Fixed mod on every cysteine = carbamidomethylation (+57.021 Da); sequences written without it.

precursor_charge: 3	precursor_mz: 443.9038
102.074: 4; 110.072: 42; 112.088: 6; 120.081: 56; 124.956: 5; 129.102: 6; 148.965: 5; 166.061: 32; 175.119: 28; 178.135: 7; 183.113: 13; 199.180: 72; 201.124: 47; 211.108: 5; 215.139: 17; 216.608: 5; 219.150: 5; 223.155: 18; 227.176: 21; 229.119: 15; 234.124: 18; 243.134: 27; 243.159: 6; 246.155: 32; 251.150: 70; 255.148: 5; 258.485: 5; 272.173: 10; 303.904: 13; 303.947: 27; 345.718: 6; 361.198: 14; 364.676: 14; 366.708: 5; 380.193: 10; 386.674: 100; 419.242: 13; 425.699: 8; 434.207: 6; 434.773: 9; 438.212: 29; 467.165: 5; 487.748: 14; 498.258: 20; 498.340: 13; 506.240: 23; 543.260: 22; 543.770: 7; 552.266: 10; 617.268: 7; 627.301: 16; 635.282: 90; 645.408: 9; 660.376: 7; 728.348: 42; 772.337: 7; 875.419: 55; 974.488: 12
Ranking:
#1 LLEVFTEHWR, very strong, 99%
PTMs: none
Elemental formula: C63H92N16O16
Bond coverage: 8 of 9
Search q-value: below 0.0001
From protein: Golgi-specific brefeldin A-resistance guanine nucleotide exchange factor 1 (Gbf1, Q6DFZ1)
Residues: 801-810
Observed mass: 1328.690 Da
Stretches of unproven order: none
Fragment ions:
199.180,a2
120.081,Imm-F
875.419,y6
728.348,y5
110.072,Imm-H
438.212,y6²⁺
175.119,y1
543.260,y8-H2O²⁺
227.176,b2
498.258,y3
627.301,y4
487.748,y7²⁺
364.676,y5²⁺
361.198,y2
974.488,y7
552.266,y8²⁺
112.088,Imm-R-NH3

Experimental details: Material from Mus musculus was analysed. Recorded for this sample: genotype: wild type; health: healthy. Proteins were proteolysed with trypsin. The peptide ions were fragmented by HCD; the mass spectrometer was Q Exactive HF-X.